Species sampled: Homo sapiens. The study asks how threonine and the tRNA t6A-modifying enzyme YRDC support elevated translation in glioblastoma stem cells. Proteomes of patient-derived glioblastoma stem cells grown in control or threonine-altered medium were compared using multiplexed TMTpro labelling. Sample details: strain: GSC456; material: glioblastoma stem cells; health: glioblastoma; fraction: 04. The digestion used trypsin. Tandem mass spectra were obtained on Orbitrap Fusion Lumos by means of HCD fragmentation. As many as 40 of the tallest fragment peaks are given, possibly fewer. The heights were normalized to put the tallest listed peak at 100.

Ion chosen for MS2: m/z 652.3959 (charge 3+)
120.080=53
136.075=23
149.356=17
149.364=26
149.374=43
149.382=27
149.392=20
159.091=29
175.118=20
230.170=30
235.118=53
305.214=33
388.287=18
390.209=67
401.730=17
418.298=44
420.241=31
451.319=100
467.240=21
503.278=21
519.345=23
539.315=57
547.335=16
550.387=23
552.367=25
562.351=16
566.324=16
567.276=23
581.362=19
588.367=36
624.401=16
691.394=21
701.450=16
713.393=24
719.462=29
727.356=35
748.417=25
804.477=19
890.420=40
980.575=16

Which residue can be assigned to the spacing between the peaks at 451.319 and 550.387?
The match is valine (V): gap 99.068, residue mass 99.068.

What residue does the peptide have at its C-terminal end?
Lysine, written K.

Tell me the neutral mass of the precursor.
Mass (neutral) 1954.166 Da, computed as (m/z − 1.00728) × 3.

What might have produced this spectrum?
[+304.2071]-ISGEIM[+15.9949]ELVLVK[+304.2071] (99%)

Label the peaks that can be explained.
305.214 [cleaved tag], 418.298 [b1], 451.319 [y1], 550.387 [y2], 562.351 [b3], 691.394 [b4], 804.477 [b5]

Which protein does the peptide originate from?
Intermembrane lipid transfer protein VPS13C (VPS13C, Q709C8), residues 2706 to 2717.

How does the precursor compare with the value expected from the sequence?
The error is -0.6 ppm, given a calculated m/z of 652.3963.

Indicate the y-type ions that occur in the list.
y1 and y2.